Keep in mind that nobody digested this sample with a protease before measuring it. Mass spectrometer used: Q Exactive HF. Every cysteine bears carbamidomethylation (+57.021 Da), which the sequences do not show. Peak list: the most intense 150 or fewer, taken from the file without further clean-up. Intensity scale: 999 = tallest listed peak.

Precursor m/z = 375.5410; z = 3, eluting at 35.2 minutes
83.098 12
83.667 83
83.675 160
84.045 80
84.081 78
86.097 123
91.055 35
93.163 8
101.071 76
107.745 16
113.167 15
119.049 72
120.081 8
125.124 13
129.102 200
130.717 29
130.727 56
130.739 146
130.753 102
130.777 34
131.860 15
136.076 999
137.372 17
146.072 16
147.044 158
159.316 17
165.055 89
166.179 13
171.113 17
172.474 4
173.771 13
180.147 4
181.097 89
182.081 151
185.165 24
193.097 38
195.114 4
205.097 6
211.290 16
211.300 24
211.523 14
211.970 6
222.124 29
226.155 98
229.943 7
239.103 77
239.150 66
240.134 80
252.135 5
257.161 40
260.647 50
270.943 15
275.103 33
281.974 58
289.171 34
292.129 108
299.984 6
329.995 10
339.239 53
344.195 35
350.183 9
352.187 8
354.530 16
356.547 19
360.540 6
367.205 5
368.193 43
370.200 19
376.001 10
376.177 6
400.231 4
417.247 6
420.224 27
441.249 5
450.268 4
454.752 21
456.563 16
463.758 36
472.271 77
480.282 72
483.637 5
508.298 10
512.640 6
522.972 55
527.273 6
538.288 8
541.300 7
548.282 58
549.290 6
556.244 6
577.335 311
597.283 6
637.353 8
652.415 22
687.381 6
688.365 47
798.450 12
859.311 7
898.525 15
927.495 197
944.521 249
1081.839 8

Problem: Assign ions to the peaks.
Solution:
182.08 y1
239.10 y2
352.19 y3
480.28 y4
577.34 y5
289.17 y5²⁺
417.25 y7²⁺
292.13 b2
420.22 b3
548.28 b4
472.27 b8²⁺
688.37 y6-NH3
944.52 y8-NH3
275.10 b2-NH3
463.76 b8-NH3²⁺
171.11 internal IG
226.16 internal PK
257.16 internal QK
339.24 internal PKI
84.05 Q-NH3 immonium
84.08 K-NH3 immonium
86.10 L/I immonium
101.07 Q immonium
136.08 Y immonium
549.29 b4 iso1

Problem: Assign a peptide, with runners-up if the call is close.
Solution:
* YQKQPKIGY: 0.99

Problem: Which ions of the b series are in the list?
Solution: b2, b3, b4 and b8.

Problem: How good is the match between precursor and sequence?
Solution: Referenced to the computed m/z of 375.5415, the error is -1.3 ppm.

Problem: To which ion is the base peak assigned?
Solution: Ion: Y immonium. m/z: 136.076. Corresponds to the immonium ion of tyrosine.